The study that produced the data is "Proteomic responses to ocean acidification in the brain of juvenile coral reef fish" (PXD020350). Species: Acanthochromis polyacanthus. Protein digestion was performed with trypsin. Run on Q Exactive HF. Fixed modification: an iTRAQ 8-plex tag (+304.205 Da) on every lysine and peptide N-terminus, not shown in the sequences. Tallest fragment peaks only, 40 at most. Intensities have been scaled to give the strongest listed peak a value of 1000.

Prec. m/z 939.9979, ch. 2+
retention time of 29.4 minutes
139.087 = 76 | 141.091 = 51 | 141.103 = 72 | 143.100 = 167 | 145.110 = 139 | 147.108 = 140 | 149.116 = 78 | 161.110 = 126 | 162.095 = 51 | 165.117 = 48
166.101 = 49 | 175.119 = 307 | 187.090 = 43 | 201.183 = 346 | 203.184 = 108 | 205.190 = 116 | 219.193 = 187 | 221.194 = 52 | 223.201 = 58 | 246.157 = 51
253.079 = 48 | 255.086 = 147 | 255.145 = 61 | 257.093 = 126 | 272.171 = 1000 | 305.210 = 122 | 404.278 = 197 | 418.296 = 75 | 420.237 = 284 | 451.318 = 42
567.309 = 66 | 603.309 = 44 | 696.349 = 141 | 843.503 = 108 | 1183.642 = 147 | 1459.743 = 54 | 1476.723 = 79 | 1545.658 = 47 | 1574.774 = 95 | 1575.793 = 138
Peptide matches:
* DFEPQDLNVSVVGR: 90%
Modified residues: only the fixed ones
Calculated monoisotopic mass: 1877.9790 Da
Protein match: Dehydrogenase/reductase SDR family member 12-like (A0A3Q1GS61)
Measured neutral mass: 1877.981 Da
Stretches of unproven order: P4-D6, L7-G13
Labelled peaks: y1 175.12, tag ion 305.21, b1 420.24, b2 567.31, b3 696.35, y8 843.50, y11 1183.64, y13 1459.74